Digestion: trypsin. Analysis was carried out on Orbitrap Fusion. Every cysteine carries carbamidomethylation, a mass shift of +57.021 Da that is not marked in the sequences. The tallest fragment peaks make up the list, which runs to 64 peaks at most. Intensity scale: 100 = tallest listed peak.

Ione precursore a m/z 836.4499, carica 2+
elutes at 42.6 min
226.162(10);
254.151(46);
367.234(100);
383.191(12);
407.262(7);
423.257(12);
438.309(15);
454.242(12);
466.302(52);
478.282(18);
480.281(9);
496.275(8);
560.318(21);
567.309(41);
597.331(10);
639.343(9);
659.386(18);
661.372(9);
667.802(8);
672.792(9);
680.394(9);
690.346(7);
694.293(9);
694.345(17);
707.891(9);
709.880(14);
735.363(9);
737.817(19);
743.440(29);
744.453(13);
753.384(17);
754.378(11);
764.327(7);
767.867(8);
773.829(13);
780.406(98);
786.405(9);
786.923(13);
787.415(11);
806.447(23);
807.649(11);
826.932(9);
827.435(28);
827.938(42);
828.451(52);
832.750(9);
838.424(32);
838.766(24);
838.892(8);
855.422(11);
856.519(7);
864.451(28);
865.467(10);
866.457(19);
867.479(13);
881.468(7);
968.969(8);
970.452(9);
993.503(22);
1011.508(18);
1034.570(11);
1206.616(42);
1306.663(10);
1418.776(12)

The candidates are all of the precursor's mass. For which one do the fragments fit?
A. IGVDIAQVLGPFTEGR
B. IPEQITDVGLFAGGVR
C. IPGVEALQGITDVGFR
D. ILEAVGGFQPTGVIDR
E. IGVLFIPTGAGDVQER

Answer C: IPGVEALQGITDVGFR. b and y ions matched to peaks: 0 for A, 0 for B, 8 for C, 0 for D and 0 for E.

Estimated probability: 90%
Peak labels: 367.234 = b4+; 383.191 = int. PGVE; 478.282 = y4+; 496.275 = b5+; 567.309 = b6+; 680.394 = b7+; 694.345 = y6+; 827.435 = precursor-H2O++; 827.938 = precursor-NH3++; 864.451 = y8+; 865.467 = b9+